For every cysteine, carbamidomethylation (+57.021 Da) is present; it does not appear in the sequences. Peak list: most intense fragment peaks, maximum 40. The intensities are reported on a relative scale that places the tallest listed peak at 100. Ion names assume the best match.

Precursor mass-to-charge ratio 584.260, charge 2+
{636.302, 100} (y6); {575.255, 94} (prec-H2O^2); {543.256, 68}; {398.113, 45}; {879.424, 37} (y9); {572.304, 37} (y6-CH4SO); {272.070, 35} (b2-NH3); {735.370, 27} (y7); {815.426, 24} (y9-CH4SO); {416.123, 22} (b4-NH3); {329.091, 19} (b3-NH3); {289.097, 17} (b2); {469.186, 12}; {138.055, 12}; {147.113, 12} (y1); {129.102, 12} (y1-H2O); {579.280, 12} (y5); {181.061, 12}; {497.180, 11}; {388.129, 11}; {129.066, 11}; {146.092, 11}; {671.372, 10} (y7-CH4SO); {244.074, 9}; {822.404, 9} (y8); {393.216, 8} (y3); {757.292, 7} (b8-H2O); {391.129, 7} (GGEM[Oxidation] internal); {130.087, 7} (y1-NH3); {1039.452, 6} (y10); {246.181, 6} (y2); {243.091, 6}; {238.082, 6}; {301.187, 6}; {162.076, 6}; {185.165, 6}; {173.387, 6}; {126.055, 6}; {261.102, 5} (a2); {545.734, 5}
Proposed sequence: QCGSVGGEM[Oxidation]VK 0.99
Chemical formula: C45H78N14O18S2
Matched intensity: 67%
Backbone bonds with an ion: 9 of 10
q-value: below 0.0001

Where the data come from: Sample conditions: organism: human gut microbiota; material: fecal microbes (stool). Digest: trypsin. Note that the data were acquired on Orbitrap Fusion with HCD fragmentation.